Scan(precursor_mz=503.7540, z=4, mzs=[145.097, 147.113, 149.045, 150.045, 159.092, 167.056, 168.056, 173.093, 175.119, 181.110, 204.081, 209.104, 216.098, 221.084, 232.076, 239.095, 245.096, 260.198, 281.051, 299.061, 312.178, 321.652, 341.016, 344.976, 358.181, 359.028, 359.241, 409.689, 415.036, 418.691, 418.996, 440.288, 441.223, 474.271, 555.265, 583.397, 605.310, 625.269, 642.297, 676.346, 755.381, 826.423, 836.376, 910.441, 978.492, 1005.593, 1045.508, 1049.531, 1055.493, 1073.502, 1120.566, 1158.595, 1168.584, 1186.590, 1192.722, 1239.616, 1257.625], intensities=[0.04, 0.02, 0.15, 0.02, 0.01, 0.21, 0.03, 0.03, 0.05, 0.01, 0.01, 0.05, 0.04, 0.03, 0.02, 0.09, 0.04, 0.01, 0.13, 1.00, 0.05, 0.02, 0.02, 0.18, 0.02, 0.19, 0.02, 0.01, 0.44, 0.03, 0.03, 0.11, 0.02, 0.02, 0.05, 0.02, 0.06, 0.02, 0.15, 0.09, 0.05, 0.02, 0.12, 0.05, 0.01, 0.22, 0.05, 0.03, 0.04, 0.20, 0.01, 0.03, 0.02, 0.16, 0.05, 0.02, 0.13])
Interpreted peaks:
175.12 → y1
181.11 → a2
209.10 → b2
312.18 → y2
321.65 → y5++
441.22 → y3
555.27 → y4
625.27 → y5-NH3
642.30 → y5
755.38 → y6
826.42 → y7
910.44 → b8
1045.51 → a9
1055.49 → b9-H2O
1073.50 → b9
1158.60 → a10
1168.58 → b10-H2O
1186.59 → b10
1239.62 → b11-H2O
1257.63 → b11
Suggested sequence: HATVDRETYLALSNEHR (confidence 0.99)
Modified residues: none
Molecular formula: C85H134N28O29
Theoretical neutral mass: 2010.9872 Da
Intensity explained: 25%
Backbone bonds with an ion: 10 of 16
Source protein: 2-oxoadipate dioxygenase/decarboxylase (HWQ14_16700, A0A7H8UGZ8)
Location: 193-209
Protein's organism: Enterobacter cloacae
Neutral mass: 2010.987 Da
Order taken from the database: H1-A2, T3-T8

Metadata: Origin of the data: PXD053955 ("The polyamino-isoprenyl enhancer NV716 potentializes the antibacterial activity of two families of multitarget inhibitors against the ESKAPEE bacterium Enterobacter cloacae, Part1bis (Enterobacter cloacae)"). Sample from Enterobacter cloacae. Conditions of this sample: strain: ATCC 23355; material: cell lysate; extract: streptavidin enrichment of click-labelled proteins. Proteins were proteolysed with trypsin. Instrument used: Q Exactive Plus. Charge deconvolution was applied to those fragments whose charge was readable.